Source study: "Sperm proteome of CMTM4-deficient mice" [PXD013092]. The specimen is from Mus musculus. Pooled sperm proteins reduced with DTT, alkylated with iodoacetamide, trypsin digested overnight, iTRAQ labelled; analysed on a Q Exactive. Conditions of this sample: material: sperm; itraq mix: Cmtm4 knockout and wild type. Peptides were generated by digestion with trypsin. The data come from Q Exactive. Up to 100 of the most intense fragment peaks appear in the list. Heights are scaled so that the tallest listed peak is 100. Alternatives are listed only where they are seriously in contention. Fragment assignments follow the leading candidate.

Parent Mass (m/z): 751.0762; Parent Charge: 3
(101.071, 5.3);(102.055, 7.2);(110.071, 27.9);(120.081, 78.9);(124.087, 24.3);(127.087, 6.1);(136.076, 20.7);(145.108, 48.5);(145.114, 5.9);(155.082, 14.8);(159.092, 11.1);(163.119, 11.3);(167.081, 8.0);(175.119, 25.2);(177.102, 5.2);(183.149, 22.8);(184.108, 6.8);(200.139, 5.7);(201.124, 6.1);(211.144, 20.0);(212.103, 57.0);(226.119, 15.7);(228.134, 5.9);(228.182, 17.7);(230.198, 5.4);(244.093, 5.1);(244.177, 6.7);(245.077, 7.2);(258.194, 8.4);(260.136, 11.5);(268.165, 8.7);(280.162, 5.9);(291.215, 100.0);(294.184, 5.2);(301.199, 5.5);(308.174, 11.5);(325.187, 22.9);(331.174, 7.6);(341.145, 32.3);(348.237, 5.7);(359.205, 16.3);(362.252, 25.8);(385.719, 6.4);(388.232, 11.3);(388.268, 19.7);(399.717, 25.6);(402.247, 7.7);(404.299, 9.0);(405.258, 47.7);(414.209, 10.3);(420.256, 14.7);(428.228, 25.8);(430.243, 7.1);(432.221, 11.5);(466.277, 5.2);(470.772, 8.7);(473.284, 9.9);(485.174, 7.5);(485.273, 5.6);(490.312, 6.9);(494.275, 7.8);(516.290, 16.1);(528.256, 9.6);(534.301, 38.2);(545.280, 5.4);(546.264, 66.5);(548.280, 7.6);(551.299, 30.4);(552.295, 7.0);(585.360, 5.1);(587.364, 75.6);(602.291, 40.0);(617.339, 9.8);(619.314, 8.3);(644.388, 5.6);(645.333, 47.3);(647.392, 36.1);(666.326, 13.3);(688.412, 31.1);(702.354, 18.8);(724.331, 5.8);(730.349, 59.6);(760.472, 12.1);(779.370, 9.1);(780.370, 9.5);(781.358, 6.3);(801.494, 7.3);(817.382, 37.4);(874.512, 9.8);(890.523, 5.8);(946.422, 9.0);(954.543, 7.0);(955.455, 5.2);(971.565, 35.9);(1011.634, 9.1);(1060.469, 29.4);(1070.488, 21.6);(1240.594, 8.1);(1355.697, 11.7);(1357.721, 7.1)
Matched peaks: 291.215 [y1 +K[iTRAQ4plex]], 362.252 [y2 +A], 490.312 [y3 +Q], 587.364 [y4 +P], 294.184 [y4(2+)], 688.412 [y5 +T], 801.494 [y6 +I], 1011.634 [y8 +PL], 244.177 [b1 +[iTRAQ4plex]-V], 359.205 [b2 +N[Deamidated]], 430.243 [b3 +A], 602.291 [b5 +GD], 730.349 [b6 +Q], 955.455 [b9 +PGA], 1070.488 [b10 +D], 1240.594 [b12 +LG], 473.284 [y3-17], 402.247 [a3], 702.354 [a6], 226.119 [PGA internal], 244.093 [N[Deamidated]AG internal], 268.165 [LGP internal], 341.145 [DQP internal], 101.071 [immonium Q], 145.108 [intact tag]
Proposed sequence: [iTRAQ4plex]-VN[Deamidated]AGDQPGADLGPLITPQAK[iTRAQ4plex] - 99%
Theoretical neutral mass: 2250.2099 Da; Share of listed intensity explained: 33%; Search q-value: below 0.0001; From protein: Methylmalonate-semialdehyde/malonate-semialdehyde dehydrogenase [acylating], mitochondrial (Aldh6a1, Q9EQ20); Location: 345-364; Protein's organism: Mus musculus